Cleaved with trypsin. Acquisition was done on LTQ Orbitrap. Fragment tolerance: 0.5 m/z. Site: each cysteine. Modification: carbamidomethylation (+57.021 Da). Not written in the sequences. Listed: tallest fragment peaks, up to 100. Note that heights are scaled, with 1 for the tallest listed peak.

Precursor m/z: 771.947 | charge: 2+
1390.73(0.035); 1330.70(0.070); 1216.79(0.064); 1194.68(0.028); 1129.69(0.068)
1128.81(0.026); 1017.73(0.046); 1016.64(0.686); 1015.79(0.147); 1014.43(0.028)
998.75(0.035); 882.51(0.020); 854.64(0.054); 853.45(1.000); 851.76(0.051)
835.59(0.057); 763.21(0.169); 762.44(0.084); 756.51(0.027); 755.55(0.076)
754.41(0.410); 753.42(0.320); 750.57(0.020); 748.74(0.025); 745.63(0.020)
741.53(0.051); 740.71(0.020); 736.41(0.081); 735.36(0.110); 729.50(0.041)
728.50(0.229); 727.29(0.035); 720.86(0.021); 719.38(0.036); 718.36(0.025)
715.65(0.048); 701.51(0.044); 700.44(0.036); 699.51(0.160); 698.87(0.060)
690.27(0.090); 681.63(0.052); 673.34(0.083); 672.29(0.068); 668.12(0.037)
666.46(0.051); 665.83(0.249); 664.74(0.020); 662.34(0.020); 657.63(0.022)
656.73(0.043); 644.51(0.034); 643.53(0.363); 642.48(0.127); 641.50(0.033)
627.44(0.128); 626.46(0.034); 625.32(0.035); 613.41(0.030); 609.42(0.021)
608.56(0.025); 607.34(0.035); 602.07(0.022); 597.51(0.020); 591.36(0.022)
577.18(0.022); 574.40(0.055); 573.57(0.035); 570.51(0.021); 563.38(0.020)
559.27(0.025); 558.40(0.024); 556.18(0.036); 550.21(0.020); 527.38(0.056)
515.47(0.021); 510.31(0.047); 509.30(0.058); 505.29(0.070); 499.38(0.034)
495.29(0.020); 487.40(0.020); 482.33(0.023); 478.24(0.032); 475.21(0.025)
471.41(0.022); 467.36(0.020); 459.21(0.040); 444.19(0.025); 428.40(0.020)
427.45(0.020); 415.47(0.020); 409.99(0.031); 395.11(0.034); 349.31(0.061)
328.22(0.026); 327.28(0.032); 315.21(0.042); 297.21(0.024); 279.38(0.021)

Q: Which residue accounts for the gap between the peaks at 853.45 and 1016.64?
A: Between the peaks lies a gap of 163.19, matching tyrosine (Y), for which the residue mass is 163.06.

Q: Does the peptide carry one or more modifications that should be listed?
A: Yes - a heavy SILAC label on K11 and a heavy SILAC label on K14.

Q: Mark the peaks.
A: y3 +PVK[Label:13C(6)] (349.31), y5 +SK[Label:13C(6)] (570.51), y6 +G (627.44), y8 +PE (853.45), y9 +Y (1016.64), y10 +L (1129.69), y11 +S (1216.79), y12 +N (1330.70), y12++ (665.83), b3 +LVN (327.28), b5 +SL (527.38), b6 +Y (690.27), b11 (1194.68), b13 +PV (1390.73), y8-H2O (835.59), b5-H2O (509.30), b6-H2O (672.29), b6-NH3 (673.34), a5 (499.38), a6 (662.34), p-H2O++ (763.21), y8 13C (854.64), y9 13C (1017.73)

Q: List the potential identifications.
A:
* LVNSLYPEGSK[Label:13C(6)]PVK[Label:13C(6)] | high, 99%

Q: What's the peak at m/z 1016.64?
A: The peak at m/z 1016.64 is y9: the last 9 residues (YPEGSKPVK), charge 1+.

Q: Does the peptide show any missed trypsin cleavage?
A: It has none.

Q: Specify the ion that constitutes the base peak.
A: Peak at m/z 853.45, assigned y8: the last 8 residues (PEGSKPVK), charge 1+.

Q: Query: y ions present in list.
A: y3, y5, y6, y8, y9, y10, y11 and y12.